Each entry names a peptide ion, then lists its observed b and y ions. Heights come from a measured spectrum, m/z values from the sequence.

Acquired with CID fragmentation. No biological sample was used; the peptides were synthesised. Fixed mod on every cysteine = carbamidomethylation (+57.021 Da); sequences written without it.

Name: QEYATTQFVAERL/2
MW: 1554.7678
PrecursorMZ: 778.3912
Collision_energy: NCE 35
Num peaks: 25
258.108 5 b2
288.203 16 y2
417.246 17 y3
421.172 9 b3
488.283 100 y4
492.209 6 b4
532.790 1 y9 2+
568.309 3 y10 2+
587.351 31 y5
593.257 4 b5
649.841 7 y11 2+
694.304 6 b6
712.844 35 b12 2+
714.362 7 y12 2+
734.420 58 y6
822.363 7 b7
862.478 30 y7
963.526 43 y8
969.431 5 b8
1064.573 47 y9
1068.500 19 b9
1135.611 25 y10
1139.537 6 b10
1268.579 8 b11
1298.674 29 y11

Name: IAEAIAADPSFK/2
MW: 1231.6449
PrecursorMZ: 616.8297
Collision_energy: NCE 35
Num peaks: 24
185.128 3 b2
294.181 1 y2
314.171 7 b3
368.187 2 y7 2+
381.213 3 y3
385.208 25 b4
424.729 2 y8 2+
460.248 3 y9 2+
478.266 31 y4
498.292 43 b5
524.769 14 y10 2+
560.288 5 y11 2+
569.329 40 b6
593.293 39 y5
640.366 19 b7
664.330 53 y6
735.367 100 y7
755.393 21 b8
848.451 27 y8
919.488 13 y9
939.478 1 b10
1048.531 8 y10
1086.547 7 b11
1119.568 2 y11

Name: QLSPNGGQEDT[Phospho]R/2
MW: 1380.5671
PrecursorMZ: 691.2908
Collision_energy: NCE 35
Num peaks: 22
242.150 13 b2
329.182 13 b3
356.133 8 y2
393.145 3 y6 2+
471.160 13 y3
478.677 24 y8 2+
527.203 100 y9 2+
570.719 67 y10 2+
597.299 8 b6
600.203 15 y4
627.262 13 y11 2+
654.321 13 b7
728.261 4 y5
782.379 6 b8
785.283 10 y6
842.304 18 y7
956.347 8 y8
1026.449 5 b10
1053.400 32 y9
1140.432 19 y10
1207.463 4 b11
1253.516 2 y11

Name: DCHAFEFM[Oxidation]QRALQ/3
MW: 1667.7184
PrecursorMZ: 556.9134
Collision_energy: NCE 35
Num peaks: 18
260.160 3 y2
380.640 1 b6 2+
381.700 4 y6 2+
454.174 4 b7 2+
455.234 8 y7 2+
484.161 1 b4
487.299 3 y4
519.755 2 y8 2+
527.691 10 b8 2+
591.721 3 b9 2+
615.357 8 y5
631.229 2 b5
669.771 4 b10 2+
697.338 1 y11 2+
705.290 24 b11 2+
760.272 4 b6
762.393 100 y6
907.340 2 b7

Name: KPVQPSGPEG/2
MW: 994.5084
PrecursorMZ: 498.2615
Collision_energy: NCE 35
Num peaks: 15
226.155 6 b2
302.135 11 y3
325.223 19 b3
359.156 6 y4
396.224 8 b8 2+
446.188 4 y5
453.282 58 b4
460.745 100 b9 2+
543.241 84 y6
550.335 3 b5
637.367 14 b6
671.299 13 y7
694.388 21 b7
770.368 4 y8
867.421 1 y9

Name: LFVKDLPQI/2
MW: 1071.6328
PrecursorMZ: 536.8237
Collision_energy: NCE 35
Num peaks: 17
260.160 4 y2
261.160 39 b2
357.213 52 y3
360.228 10 b3
407.247 5 b7 2+
470.297 10 y4
471.276 100 b8 2+
480.282 7 y8 2+
488.323 4 b4
585.324 5 y5
603.350 5 b5
713.419 19 y6
716.434 55 b6
812.488 72 y7
813.487 33 b7
941.545 17 b8
959.556 4 y8

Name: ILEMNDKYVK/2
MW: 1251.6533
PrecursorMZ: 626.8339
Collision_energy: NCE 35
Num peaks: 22
227.175 31 b2
246.181 8 y2
356.218 11 b3
383.708 3 y6 2+
409.245 12 y3
422.715 4 b7 2+
449.229 5 y7 2+
487.258 6 b4
513.750 72 y8 2+
537.340 31 y4
553.781 10 b9 2+
570.292 88 y9 2+
601.301 4 b5
652.366 10 y5
716.328 13 b6
766.409 24 y6
844.423 4 b7
897.450 39 y7
1007.487 26 b8
1026.492 100 y8
1106.555 35 b9
1139.577 6 y9

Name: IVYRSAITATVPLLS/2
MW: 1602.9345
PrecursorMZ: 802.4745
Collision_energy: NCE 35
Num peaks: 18
429.271 62 y4
528.339 7 y5
532.324 1 b4
588.343 1 b11 2+
614.867 1 y12 2+
629.387 3 y6
636.869 3 b12 2+
690.393 5 b6
693.411 8 b13 2+
696.398 3 y13 2+
700.424 6 y7
745.932 3 y14 2+
749.953 23 b14 2+
904.525 5 b8
975.562 9 b9
1076.610 9 b10
1175.678 100 b11
1385.815 2 b13

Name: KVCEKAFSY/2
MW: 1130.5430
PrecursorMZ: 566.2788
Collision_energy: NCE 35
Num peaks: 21
182.081 17 y1
228.171 10 b2
269.113 63 y2
323.173 2 b5 2+
358.692 5 b6 2+
388.201 10 b3
416.182 18 y3
432.226 27 b7 2+
452.697 16 y7 2+
475.742 70 b8 2+
487.219 4 y4
502.231 6 y8 2+
517.244 19 b4
615.314 25 y5
645.339 34 b5
716.376 25 b6
744.356 22 y6
863.444 66 b7
904.387 100 y7
950.476 11 b8
1003.455 74 y8

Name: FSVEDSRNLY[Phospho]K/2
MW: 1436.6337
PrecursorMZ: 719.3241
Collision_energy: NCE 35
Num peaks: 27
235.108 6 b2
334.176 4 b3
390.142 58 y2
411.193 2 b7 2+
430.705 21 y6 2+
463.219 7 b4
468.215 3 b8 2+
488.218 12 y7 2+
503.227 15 y3
524.757 6 b9 2+
552.740 25 y8 2+
578.246 28 b5
602.274 79 y9 2+
617.269 24 y4
645.790 46 y10 2+
646.271 20 b10 2+
665.278 8 b6
773.371 6 y5
821.379 26 b7
860.403 100 y6
935.422 20 b8
975.430 47 y7
1048.506 70 b9
1104.472 23 y8
1203.541 11 y9
1290.573 5 y10
1291.535 52 b10